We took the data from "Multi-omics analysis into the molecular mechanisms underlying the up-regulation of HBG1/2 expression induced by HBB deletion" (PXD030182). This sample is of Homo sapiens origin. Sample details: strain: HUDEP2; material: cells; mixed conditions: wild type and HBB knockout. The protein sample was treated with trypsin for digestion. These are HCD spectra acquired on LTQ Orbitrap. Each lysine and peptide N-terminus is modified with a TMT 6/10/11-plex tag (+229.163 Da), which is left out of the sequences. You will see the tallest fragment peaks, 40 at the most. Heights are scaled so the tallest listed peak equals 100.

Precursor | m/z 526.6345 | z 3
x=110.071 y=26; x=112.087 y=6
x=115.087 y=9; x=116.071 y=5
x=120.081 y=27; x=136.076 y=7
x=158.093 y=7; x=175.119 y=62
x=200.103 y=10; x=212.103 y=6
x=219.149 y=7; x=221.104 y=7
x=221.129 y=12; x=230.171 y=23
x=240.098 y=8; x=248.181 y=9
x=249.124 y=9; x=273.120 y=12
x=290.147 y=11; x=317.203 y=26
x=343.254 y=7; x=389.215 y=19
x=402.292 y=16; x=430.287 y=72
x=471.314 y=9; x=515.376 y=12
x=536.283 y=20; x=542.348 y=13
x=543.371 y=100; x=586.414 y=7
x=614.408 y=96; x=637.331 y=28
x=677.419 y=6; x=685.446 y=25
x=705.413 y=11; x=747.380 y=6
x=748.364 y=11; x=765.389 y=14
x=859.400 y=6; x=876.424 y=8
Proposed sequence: SLLAAQQTFVDR
Estimated confidence: 99%
Mods: only the fixed ones
Precursor error: +2.6 ppm
Matched intensity: 82%
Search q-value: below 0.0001
Protein match: Phosphatidylinositol 3-kinase catalytic subunit type 3 (PIK3C3, Q8NEB9)
Measured neutral mass: 1576.882 Da
Fragment matches:
x=110.071 y=26 = none; x=112.087 y=6 = immonium R-NH3
x=115.087 y=9 = none; x=116.071 y=5 = none
x=120.081 y=27 = immonium F; x=136.076 y=7 = none
x=158.093 y=7 = y1-NH3; x=175.119 y=62 = y1
x=200.103 y=10 = AQ internal; x=212.103 y=6 = none
x=219.149 y=7 = none; x=221.104 y=7 = none
x=221.129 y=12 = TF-CO internal; x=230.171 y=23 = cleaved tag
x=240.098 y=8 = none; x=248.181 y=9 = none
x=249.124 y=9 = TF internal; x=273.120 y=12 = y2-NH3
x=290.147 y=11 = y2; x=317.203 y=26 = b1
x=343.254 y=7 = none; x=389.215 y=19 = y3
x=402.292 y=16 = a2; x=430.287 y=72 = b2
x=471.314 y=9 = none; x=515.376 y=12 = a3
x=536.283 y=20 = y4; x=542.348 y=13 = none
x=543.371 y=100 = b3; x=586.414 y=7 = a4
x=614.408 y=96 = b4; x=637.331 y=28 = y5
x=677.419 y=6 = none; x=685.446 y=25 = b5
x=705.413 y=11 = none; x=747.380 y=6 = y6-H2O
x=748.364 y=11 = y6-NH3; x=765.389 y=14 = y6
x=859.400 y=6 = none; x=876.424 y=8 = y7-NH3